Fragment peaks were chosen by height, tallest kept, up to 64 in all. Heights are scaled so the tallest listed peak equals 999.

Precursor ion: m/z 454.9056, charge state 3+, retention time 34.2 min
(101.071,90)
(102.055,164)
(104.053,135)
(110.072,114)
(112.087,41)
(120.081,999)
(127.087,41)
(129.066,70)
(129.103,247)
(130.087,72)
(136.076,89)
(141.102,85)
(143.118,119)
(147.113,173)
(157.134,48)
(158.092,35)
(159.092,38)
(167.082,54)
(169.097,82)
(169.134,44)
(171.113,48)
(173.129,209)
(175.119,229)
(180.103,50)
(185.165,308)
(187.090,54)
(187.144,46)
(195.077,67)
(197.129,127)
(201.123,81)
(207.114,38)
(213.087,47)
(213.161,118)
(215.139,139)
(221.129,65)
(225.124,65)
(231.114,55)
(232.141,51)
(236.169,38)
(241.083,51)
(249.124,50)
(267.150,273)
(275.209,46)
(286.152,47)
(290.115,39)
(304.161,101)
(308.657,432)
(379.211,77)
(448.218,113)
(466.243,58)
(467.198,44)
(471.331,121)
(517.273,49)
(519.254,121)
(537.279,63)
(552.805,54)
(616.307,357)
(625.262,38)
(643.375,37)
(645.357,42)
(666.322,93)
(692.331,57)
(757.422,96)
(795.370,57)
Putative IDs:
1. EEFTVNGDPVKK, probability 99%
Mods: none
Elemental formula: C60H95N15O21
Calculated monoisotopic mass: 1361.6827 Da
Mass error: +9.0 ppm
Bond coverage: 6 of 11
Protein match: Glutamate receptor ionotropic, NMDA 1 (Grin1, P35438)
Position in protein: 422-433
Protein's organism: Mus musculus
Annotated peaks:
m/z 102.055: a1
m/z 120.081: imm. F
m/z 129.103: y1-H2O
m/z 130.087: y1-NH3
m/z 147.113: y1
m/z 236.169: y4^2+
m/z 241.083: b2-H2O
m/z 275.209: y2
m/z 379.211: y7^2+
m/z 471.331: y4
m/z 552.805: y10^2+
m/z 643.375: y6
m/z 757.422: y7

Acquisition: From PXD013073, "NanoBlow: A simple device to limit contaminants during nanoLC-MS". Sample source (organism): Mus musculus. Experimental condition: material: brain tryptic digest; dose: 100 ng peptide injected. The peptides come from proteins digested with trypsin. How were the spectra acquired? On Q Exactive, using HCD.